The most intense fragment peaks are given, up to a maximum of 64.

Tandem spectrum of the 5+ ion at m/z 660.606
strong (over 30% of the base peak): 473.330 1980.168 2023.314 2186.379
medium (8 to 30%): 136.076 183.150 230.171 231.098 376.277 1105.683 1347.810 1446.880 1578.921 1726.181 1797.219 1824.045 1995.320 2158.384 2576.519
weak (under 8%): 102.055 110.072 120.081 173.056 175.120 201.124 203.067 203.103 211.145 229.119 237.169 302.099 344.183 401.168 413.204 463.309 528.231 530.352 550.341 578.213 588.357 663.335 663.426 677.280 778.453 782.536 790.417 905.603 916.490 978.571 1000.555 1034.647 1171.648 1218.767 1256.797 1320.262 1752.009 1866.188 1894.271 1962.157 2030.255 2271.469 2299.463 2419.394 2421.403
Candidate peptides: {"(tmt)-K(tmt)K(tmt)PVK(tmt)VEAPEYIPISDDPK(tmt)": "99%"}
PTMs: a TMT 6/10/11-plex tag on the N-terminus, a TMT 6/10/11-plex tag on K1, a TMT 6/10/11-plex tag on K2, a TMT 6/10/11-plex tag on K5 and a TMT 6/10/11-plex tag on K19
Backbone bonds with an ion: 10 of 18
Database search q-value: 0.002
From protein: Lysine-rich nucleolar protein 1 (KNOP1, Q1ED39)
Protein positions: 245-263
Measured neutral mass: 3297.994 Da
Residues whose order the peaks leave open: K1-E7, P13-I14, S15-D16
Interpreted peaks:
m/z 2023.314: b10
m/z 2186.379: b11
m/z 473.330: y2
m/z 2158.384: a11
m/z 230.171: cleaved tag
m/z 376.277: y1
m/z 1797.219: b8
m/z 1347.810: b16-NH3(2+)
m/z 136.076: immonium Y
m/z 1995.320: a10
m/z 1726.181: b7
m/z 237.169: y2(2+)
m/z 2299.463: b12
m/z 413.204: internal-PISD
m/z 790.417: y5
m/z 102.055: immonium E
m/z 1000.555: y7
m/z 528.231: internal-PISDD
m/z 588.357: y3
m/z 2271.469: a12
m/z 1894.271: b9

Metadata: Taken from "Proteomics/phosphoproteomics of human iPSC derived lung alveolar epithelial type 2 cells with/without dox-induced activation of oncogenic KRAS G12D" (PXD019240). Sample species: Homo sapiens. Experimental condition: strain: iPSC line with NKX2-1 GFP and SFTPC tdTomato reporters; material: iPSC-derived alveolar epithelial type 2 cells; genotype: doxycycline-inducible KRAS G12D in AAVS1; extract: whole proteome; tmt mix: doxycycline vs vehicle. The protease used was trypsin. Data were collected on Q Exactive HF-X. Fragment peaks have been charge-reduced to 1+ wherever their charge could be determined.